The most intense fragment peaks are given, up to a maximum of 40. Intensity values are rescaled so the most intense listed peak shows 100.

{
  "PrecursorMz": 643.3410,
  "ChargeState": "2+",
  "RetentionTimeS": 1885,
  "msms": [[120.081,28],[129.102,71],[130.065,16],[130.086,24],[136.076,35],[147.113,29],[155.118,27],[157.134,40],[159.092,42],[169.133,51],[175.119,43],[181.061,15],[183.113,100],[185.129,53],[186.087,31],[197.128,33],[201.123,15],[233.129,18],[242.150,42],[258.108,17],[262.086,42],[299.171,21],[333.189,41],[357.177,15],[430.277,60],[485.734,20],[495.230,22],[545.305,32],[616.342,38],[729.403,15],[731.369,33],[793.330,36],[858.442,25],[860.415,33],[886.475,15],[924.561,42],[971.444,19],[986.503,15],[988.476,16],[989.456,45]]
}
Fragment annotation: 242.150 is b2, 357.177 is y6-H2O++, 616.342 is y5, 731.369 is y6
What it could be:
- LQAEIDNIKNQ [low, 60%]

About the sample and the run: Sample source (organism): Mus musculus. Proteins were proteolysed with trypsin. Acquisition details: instrument Q Exactive HF, fragmentation HCD.